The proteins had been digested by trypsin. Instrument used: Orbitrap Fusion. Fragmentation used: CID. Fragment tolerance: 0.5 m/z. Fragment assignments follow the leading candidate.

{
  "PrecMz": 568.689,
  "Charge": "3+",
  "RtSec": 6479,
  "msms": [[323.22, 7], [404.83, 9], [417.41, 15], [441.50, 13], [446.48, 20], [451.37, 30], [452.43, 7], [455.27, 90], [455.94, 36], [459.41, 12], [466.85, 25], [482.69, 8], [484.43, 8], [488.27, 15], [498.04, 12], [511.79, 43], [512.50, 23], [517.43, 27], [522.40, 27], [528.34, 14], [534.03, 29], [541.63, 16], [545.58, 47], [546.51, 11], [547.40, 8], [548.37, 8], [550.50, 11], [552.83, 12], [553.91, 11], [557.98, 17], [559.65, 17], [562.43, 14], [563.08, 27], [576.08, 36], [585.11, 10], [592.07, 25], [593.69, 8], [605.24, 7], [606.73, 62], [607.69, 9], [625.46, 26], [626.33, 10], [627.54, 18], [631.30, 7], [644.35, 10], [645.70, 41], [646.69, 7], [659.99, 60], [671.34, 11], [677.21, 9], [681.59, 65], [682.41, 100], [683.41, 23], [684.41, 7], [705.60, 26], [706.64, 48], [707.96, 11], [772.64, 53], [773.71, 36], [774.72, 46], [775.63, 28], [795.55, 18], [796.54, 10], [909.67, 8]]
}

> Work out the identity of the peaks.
[(451.37, "y1"), (522.40, "y2"), (682.41, "y3"), (795.55, "y4"), (466.85, "y5^2+"), (772.64, "b4"), (909.67, "b5"), (455.27, "b5^2+"), (511.79, "b6^2+"), (592.07, "b7^2+"), (627.54, "b8^2+"), (644.35, "b3 or y8^2+"), (452.43, "y1 13C"), (683.41, "y3 13C"), (796.54, "y4 13C")]

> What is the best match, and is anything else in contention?
[+304.2071]-ILLQHIC[+57.0215]AK[+304.2071]
Probability: 99%
Alternative assignments: none

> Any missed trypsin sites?
No, none.

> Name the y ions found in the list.
y1, y2, y3, y4 and y5.